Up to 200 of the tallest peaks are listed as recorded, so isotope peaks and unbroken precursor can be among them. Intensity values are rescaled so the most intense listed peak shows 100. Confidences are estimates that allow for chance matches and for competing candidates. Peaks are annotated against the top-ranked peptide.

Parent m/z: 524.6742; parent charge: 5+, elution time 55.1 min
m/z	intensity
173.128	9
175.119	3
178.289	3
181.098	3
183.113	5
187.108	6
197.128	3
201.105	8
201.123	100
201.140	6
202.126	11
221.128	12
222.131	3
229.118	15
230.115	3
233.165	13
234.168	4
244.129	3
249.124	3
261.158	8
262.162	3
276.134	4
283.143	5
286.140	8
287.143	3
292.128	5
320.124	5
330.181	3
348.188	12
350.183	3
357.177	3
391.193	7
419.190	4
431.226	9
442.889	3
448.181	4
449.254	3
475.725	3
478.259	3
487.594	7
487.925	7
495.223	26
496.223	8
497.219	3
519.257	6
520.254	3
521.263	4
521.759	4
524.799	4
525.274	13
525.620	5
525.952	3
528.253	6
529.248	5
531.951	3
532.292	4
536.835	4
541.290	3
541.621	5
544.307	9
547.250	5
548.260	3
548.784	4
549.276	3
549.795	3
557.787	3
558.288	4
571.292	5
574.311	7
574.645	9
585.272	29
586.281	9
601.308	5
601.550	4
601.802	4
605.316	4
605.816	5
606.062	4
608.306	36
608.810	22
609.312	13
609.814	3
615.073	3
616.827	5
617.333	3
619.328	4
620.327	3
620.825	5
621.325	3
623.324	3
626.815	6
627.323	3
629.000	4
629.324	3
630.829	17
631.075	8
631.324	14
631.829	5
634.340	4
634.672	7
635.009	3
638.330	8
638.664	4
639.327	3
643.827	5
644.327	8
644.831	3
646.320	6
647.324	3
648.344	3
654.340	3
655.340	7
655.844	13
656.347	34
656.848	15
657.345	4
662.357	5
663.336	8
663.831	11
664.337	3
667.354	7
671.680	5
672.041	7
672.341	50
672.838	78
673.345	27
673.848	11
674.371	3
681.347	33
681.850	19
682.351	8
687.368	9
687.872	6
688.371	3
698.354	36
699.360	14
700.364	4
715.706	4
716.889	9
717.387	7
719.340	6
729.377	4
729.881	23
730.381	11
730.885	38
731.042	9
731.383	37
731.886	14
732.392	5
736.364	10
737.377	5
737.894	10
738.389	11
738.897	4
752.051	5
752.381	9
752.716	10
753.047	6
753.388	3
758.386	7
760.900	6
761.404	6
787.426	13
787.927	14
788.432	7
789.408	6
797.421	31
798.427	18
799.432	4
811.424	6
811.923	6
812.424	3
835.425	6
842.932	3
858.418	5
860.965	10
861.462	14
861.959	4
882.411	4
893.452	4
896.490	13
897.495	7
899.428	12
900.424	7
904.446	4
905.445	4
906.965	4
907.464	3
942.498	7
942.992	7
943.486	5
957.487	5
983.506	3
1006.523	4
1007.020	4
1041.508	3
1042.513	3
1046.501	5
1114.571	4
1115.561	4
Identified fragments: 173.128 a2 | 183.113 b2-H2O | 201.123 b2 | 202.126 b2 M+1 | 244.129 y2-NH3 | 261.158 y2 | 262.162 y2 M+1 | 330.181 b3-H2O | 348.188 b3 | 431.226 y4-CH4SO | 487.594 b12 3+ | 487.925 b12 3+ M+1 | 495.223 y4 | 496.223 y4 M+1 | 521.263 prec-NH3 5+ | 544.307 y5-CH4SO | 571.292 y9-H2O 2+ | 574.311 b14 3+ | 574.645 b14 3+ M+1 | 608.306 y5 | 609.312 y5 M+1 | 662.357 b11 2+ | 719.340 y6-NH3 | 730.885 b12 2+ | 731.383 b12 2+ M+1 | 731.886 b12 2+ M+2 | 732.392 b12 2+ M+3 | 736.364 y6 | 787.426 b13 2+ | 787.927 b13 2+ M+1 | 788.432 b13 2+ M+2 | 835.425 y7-CH4SO | 860.965 b14 2+ | 861.462 b14 2+ M+1 | 861.959 b14 2+ M+2 | 882.411 y7-NH3 | 899.428 y7 | 900.424 y7 M+1 | 942.498 b15 2+ | 942.992 b15 2+ M+1 | 943.486 b15 2+ M+2 | 1006.523 b16 2+ | 1007.020 b16 2+ M+1 | 1046.501 y8
Peptide candidates:
1. VTFQLKAERSYHIFYQIM[+15.9949]SNK [confident]
Elemental formula: C120H183N31O33S; Precursor error: +1.2 ppm; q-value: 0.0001; Residues the ladder does not order: V1-T2, Q4-Y11, M18-S19, N20-K21

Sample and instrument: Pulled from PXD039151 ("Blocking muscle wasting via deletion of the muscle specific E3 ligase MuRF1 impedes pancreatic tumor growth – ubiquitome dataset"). The biological source of the sample is Mus musculus. Tibialis anterior muscles pooled per group (3-6 mice), proteins extracted and trypsin digested, diGly (K-ε-GG) peptides enriched with the PTMScan Ubiquitin Remnant Motif kit, LC-MS/MS on Orbitrap Fusion Lumos. Sample details: material: tibialis anterior muscle (pooled); extract: diGly (K-ε-GG) ubiquitin remnant peptide enrichment. Protease: trypsin. Peptides were fragmented with HCD and the spectra were recorded on Orbitrap Fusion Lumos.